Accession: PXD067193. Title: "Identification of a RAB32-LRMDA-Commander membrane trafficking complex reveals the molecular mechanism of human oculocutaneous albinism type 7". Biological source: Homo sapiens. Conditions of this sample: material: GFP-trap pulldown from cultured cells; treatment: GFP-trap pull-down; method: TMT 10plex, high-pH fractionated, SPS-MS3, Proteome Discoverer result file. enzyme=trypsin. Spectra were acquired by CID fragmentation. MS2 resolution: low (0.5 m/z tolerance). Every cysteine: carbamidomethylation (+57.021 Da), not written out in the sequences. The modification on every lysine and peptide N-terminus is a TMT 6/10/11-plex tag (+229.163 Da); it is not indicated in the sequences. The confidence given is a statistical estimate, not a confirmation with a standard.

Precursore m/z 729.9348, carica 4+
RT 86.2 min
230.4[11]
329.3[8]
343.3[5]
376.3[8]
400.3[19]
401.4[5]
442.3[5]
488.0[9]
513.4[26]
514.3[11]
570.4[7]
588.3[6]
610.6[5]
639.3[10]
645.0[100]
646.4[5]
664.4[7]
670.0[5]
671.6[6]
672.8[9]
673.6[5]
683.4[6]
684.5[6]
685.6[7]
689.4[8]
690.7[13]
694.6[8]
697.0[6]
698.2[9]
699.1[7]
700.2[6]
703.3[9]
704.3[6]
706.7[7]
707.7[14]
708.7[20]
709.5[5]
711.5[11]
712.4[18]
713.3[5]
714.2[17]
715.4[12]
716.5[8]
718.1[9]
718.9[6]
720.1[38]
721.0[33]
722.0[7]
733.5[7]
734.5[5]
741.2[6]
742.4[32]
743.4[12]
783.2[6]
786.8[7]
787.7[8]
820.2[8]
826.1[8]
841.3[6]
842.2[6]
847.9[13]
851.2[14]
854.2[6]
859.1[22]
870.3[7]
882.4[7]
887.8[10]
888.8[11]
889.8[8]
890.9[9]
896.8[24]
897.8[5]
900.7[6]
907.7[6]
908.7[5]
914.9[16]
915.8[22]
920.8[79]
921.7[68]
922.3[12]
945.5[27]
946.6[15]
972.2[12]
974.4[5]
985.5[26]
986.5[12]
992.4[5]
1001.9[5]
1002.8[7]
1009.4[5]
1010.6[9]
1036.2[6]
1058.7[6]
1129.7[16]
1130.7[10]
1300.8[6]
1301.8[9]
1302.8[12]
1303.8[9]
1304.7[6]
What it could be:
  LVQGDQDKTEQLEQLKK (confidence 99%)
Mods: only the fixed ones
Calculated mass: 2915.7103 Da
Precursor mass error: -0.1 ppm
Matched intensity: 23%
Bond coverage: 11 of 16
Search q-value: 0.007
Taxon: Homo sapiens
Measured neutral mass: 2915.710 Da
Residues the ladder does not order: G4-D5, Q6-D7, K8-Q11
What each peak is:
343.3: b1
376.3: y1
442.3: b2
488.0: y4^2+
570.4: b3
645.0: y10^3+
733.5: y2
742.4: b5
743.4: b5 isotope
851.2: b11^2+
859.1: y16^3+
907.7: b12^2+
972.2: b13^2+
985.5: b7
986.5: b7 isotope
1036.2: b14^2+